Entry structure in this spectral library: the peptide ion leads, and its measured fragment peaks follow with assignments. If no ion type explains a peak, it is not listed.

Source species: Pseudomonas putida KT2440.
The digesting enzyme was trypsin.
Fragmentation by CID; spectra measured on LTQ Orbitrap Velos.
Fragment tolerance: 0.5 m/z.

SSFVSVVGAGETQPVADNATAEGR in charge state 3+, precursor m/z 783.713
  moz=361.31 | rel=7 | assignment=y_3
  moz=533.27 | rel=19 | assignment=y_5
  moz=550.85 | rel=75 | assignment=y_11++
  moz=552.34 | rel=7 | assignment=b_12-H2O++
  moz=589.32 | rel=21 | assignment=b_6-H2O
  moz=590.32 | rel=7 | assignment=b_6-H2O iso1
  moz=607.30 | rel=12 | assignment=b_6
  moz=625.37 | rel=6 | assignment=b_13++
  moz=688.38 | rel=16 | assignment=b_7-H2O
  moz=706.46 | rel=10 | assignment=b_7
  moz=718.49 | rel=10 | assignment=y_7
  moz=749.51 | rel=21 | assignment=y_15-H2O++
  moz=758.51 | rel=35 | assignment=y_15++
  moz=816.46 | rel=24 | assignment=b_9-H2O or b_17++
  moz=822.59 | rel=100 | assignment=y_17++
  moz=833.39 | rel=21 | assignment=y_8
  moz=834.49 | rel=27 | assignment=b_9
  moz=835.49 | rel=8 | assignment=b_9 iso1
  moz=872.07 | rel=83 | assignment=y_18++
  moz=904.40 | rel=35 | assignment=y_9
  moz=905.49 | rel=9 | assignment=y_9 iso1
  moz=909.18 | rel=22 | assignment=b_19++
  moz=921.68 | rel=17 | assignment=y_19++
  moz=965.21 | rel=27 | assignment=y_20++
  moz=1014.68 | rel=9 | assignment=y_21++
  moz=1020.47 | rel=8 | assignment=b_11
  moz=1100.54 | rel=46 | assignment=y_11
  moz=1101.50 | rel=25 | assignment=y_11 iso1
  moz=1231.61 | rel=10 | assignment=b_13-H2O
  moz=1249.64 | rel=16 | assignment=b_13
  moz=1250.67 | rel=12 | assignment=b_13 iso1
Confidence: very strong

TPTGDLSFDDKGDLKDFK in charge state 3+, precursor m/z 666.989
  moz=294.33 | rel=41 | assignment=y_2
  moz=476.07 | rel=43 | assignment=y_8++
  moz=533.27 | rel=16 | assignment=y_9++
  moz=585.30 | rel=18 | assignment=b_6
  moz=633.68 | rel=100 | assignment=y_17+++
  moz=708.03 | rel=22 | assignment=y_12++
  moz=764.64 | rel=29 | assignment=y_13++
  moz=796.04 | rel=11 | assignment=b_15++
  moz=822.33 | rel=35 | assignment=y_7 or y_14++
  moz=844.63 | rel=48 | assignment=b_16-H2O++
  moz=850.66 | rel=52 | assignment=y_15++
  moz=853.66 | rel=100 | assignment=b_16++
  moz=901.12 | rel=92 | assignment=y_16++
  moz=934.47 | rel=17 | assignment=b_9
Confidence: very strong

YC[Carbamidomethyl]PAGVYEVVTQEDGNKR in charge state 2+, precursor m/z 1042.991
  moz=474.29 | rel=15 | assignment=y_4
  moz=475.31 | rel=3 | assignment=y_4 iso1
  moz=589.36 | rel=6 | assignment=y_5
  moz=648.28 | rel=5 | assignment=b_6
  moz=649.32 | rel=2 | assignment=b_6 iso1
  moz=718.39 | rel=7 | assignment=y_6
  moz=811.45 | rel=3 | assignment=b_7
  moz=828.35 | rel=3 | assignment=y_7-H2O
  moz=829.47 | rel=4 | assignment=y_7-NH3
  moz=833.02 | rel=2 | assignment=y_15++
  moz=846.46 | rel=8 | assignment=y_7
  moz=847.40 | rel=3 | assignment=y_7 iso1
  moz=872.70 | rel=12 | assignment=y_16-H2O++
  moz=881.64 | rel=100 | assignment=y_16++
  moz=929.49 | rel=3 | assignment=y_8-H2O
  moz=940.36 | rel=3 | assignment=b_8
  moz=947.50 | rel=32 | assignment=y_8
  moz=948.48 | rel=16 | assignment=y_8 iso1
  moz=1011.54 | rel=3 | assignment=a_9
  moz=1046.49 | rel=10 | assignment=y_9
  moz=1047.50 | rel=5 | assignment=y_9 iso1
  moz=1138.55 | rel=3 | assignment=b_10
  moz=1139.52 | rel=2 | assignment=b_10 iso1
  moz=1145.59 | rel=19 | assignment=y_10
  moz=1146.59 | rel=8 | assignment=y_10 iso1
  moz=1274.66 | rel=12 | assignment=y_11
  moz=1275.59 | rel=7 | assignment=y_11 iso1
  moz=1419.60 | rel=2 | assignment=y_12-H2O
  moz=1420.64 | rel=3 | assignment=y_12-NH3
  moz=1437.70 | rel=31 | assignment=y_12
  moz=1438.71 | rel=22 | assignment=y_12 iso1
  moz=1536.78 | rel=3 | assignment=y_13
  moz=1537.76 | rel=2 | assignment=y_13 iso1
  moz=1611.73 | rel=4 | assignment=b_14
  moz=1612.77 | rel=2 | assignment=b_14 iso1
  moz=1761.89 | rel=10 | assignment=y_16
  moz=1762.89 | rel=9 | assignment=y_16 iso1
Confidence: strong

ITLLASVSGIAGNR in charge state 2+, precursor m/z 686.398
  moz=328.34 | rel=9 | assignment=b_3
  moz=346.33 | rel=30 | assignment=y_3
  moz=413.39 | rel=7 | assignment=a_4
  moz=417.32 | rel=49 | assignment=y_4
  moz=441.37 | rel=8 | assignment=b_4
  moz=494.33 | rel=12 | assignment=b_5-H2O
  moz=512.30 | rel=12 | assignment=b_5
  moz=530.31 | rel=20 | assignment=y_5
  moz=581.35 | rel=17 | assignment=b_6-H2O
  moz=587.32 | rel=100 | assignment=y_6
  moz=588.31 | rel=19 | assignment=y_6 iso1
  moz=656.39 | rel=13 | assignment=y_7-H2O
  moz=657.36 | rel=18 | assignment=y_7-NH3
  moz=773.44 | rel=32 | assignment=y_8
  moz=774.44 | rel=11 | assignment=y_8 iso1
  moz=785.50 | rel=13 | assignment=b_8
  moz=786.47 | rel=7 | assignment=b_8 iso1
  moz=842.39 | rel=11 | assignment=b_9 or y_9-H2O
  moz=860.47 | rel=86 | assignment=y_9
  moz=861.46 | rel=24 | assignment=y_9 iso1
  moz=913.45 | rel=10 | assignment=y_10-H2O
  moz=931.46 | rel=56 | assignment=y_10
  moz=932.44 | rel=17 | assignment=y_10 iso1
  moz=1008.56 | rel=12 | assignment=b_11-H2O
  moz=1026.52 | rel=16 | assignment=b_11 or y_11-H2O
  moz=1044.47 | rel=12 | assignment=y_11
Confidence: very strong